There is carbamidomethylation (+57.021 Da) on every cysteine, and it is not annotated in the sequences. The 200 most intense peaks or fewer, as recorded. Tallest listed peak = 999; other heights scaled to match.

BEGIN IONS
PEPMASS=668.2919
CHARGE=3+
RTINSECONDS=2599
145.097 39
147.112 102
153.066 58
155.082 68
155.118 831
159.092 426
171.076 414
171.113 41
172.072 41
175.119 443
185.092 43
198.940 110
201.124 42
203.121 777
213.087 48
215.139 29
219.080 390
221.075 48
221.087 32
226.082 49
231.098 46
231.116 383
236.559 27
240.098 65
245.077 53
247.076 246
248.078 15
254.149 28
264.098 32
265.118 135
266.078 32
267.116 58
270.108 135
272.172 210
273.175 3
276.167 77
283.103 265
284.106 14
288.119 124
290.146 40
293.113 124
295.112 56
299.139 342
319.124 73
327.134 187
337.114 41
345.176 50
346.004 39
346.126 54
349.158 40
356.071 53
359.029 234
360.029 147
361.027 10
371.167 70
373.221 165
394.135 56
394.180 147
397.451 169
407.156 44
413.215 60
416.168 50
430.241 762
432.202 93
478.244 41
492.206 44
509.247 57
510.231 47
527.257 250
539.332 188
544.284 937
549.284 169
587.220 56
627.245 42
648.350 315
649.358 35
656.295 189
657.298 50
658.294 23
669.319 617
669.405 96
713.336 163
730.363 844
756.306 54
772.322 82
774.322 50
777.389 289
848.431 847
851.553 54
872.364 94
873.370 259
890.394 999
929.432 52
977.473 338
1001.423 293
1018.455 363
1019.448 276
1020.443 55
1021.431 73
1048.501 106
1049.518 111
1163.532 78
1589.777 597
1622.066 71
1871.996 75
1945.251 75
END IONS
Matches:
  VMYYENGQQCWNGPTR (confidence 99%)
Theoretical neutral mass: 2001.8462 Da; Precursor error: +3.8 ppm; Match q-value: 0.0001; Species: Schistosoma mansoni; Observed mass: 2001.854 Da
Identified fragments: internal GP (155.082), imm(W) (159.092), internal NG (172.072), y1+ (175.119), a2+ (203.121), b2+ (231.116), internal YE-CO (265.118), internal MY-CO (267.116), y2+ (276.167), internal YE (293.113), internal MY (295.112), internal YY-CO (299.139), internal YY (327.134), y3+ (373.221), b3+ (394.180), internal YEN (407.156), y4-NH3+ (413.215), y4+ (430.241), y5-NH3+ (527.257), y5+ (544.284), internal MYYE (587.220), y6-NH3+ (713.336), y6+ (730.363), y7-NH3+ (873.370), y7+ (890.394), y8-NH3+ (1001.423), y8+ (1018.455)

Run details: In terms of species, the sample is from Schistosoma mansoni. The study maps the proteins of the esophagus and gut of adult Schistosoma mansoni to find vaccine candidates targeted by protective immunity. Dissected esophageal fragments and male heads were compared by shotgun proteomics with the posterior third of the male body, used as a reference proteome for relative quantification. Conditions of this sample: material: esophageal fragment; time: adult, 45 days after mouse infection. Proteolysis was carried out with trypsin.